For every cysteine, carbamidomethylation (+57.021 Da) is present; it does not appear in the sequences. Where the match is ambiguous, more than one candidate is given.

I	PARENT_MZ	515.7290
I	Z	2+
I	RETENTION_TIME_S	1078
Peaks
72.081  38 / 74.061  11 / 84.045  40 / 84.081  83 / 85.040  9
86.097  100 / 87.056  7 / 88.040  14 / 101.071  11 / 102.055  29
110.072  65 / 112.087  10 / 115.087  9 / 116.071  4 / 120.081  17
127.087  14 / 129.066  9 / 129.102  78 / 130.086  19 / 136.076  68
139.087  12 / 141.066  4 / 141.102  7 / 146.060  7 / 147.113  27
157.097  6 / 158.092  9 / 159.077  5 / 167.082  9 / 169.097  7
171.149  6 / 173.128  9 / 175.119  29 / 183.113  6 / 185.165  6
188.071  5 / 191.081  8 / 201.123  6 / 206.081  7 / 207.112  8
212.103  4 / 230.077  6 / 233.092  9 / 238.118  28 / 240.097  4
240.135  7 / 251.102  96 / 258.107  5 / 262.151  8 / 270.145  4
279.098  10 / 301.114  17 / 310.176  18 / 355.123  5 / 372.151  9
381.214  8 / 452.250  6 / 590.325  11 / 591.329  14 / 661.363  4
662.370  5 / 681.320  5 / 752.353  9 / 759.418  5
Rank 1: DYANDAAYK
Conf.: 99%
Formula: C45H63N11O17 | Monoisotopic mass: 1029.4403 Da | Precursor error: +3.0 ppm | Explained intensity: 43% | Bonds covered: 6 of 8 | Precursor neutral mass: 1029.443 Da
Assigned peaks: 84.081 = immonium K-NH3; 87.056 = immonium N; 88.040 = a1; 129.102 = y1-H2O; 130.086 = y1-NH3; 136.076 = immonium Y; 147.113 = y1; 251.102 = a2; 258.107 = internal-DAA; 279.098 = b2; 301.114 = internal-AND; 310.176 = y2; 372.151 = internal-ANDA; 381.214 = y3; 452.250 = y4; 681.320 = y6; 752.353 = y7

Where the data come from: Protein digestion was performed with trypsin. These are HCD spectra.